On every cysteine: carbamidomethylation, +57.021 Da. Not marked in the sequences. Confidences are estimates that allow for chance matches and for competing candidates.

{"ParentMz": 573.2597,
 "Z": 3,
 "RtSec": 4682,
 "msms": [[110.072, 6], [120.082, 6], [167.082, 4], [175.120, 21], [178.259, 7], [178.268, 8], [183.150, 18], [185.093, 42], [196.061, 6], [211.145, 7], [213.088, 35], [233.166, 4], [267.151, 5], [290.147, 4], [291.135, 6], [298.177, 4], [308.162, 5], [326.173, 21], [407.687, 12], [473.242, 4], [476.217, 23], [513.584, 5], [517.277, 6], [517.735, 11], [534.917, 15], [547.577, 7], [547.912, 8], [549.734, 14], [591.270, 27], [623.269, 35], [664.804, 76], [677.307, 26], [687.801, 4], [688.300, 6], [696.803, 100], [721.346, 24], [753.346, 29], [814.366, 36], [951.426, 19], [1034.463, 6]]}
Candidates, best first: {"DPIFFM(ox)HHCNIDR": "99%"}
Modified residues: oxidation on M6 | Formula: C75H108N22O21S2 | Theoretical neutral mass: 1716.7501 Da | Precursor mass error: +4.2 ppm | Explained intensity: 92% | Backbone bonds with an ion: 11 of 12 | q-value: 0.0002 | From protein: Monophenol monooxygenase protein (RHE_PD00076, Q8KIL0) | Protein's organism: Rhizobium etli | Measured neutral mass: 1716.757 Da | Stretches of unproven order: N10-I11
Assignments:
- 175.120: y1
- 290.147: y2
- 517.277: y4
- 677.307: y5
- 814.366: y6
- 407.687: y6(2+)
- 951.426: y7
- 476.217: y7(2+)
- 549.734: y8(2+)
- 623.269: y9(2+)
- 696.803: y10(2+)
- 753.346: y11(2+)
- 534.917: y12(3+)
- 213.088: b2
- 326.173: b3
- 473.242: b4
- 1034.463: y8-64
- 517.735: y8-64(2+)
- 591.270: y9-64(2+)
- 664.804: y10-64(2+)
- 687.801: y10-18(2+)
- 721.346: y11-64(2+)
- 308.162: b3-18
- 185.093: a2
- 298.177: a3
- 183.150: internal PI-28
- 211.145: internal PI
- 110.072: immonium H
- 120.082: immonium F
- 688.300: y10-18(2+) 13C

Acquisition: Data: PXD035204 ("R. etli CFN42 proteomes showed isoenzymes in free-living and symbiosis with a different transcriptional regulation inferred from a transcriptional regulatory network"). Species sampled: Rhizobium etli CFN 42. Sample details: strain: CFN42; material: bacteroids from root nodules; setting: symbiosis with Phaseolus vulgaris; time: 18 days post-inoculation. The digest was prepared with trypsin. The fragmentation method was HCD, and the measurements were made on LTQ.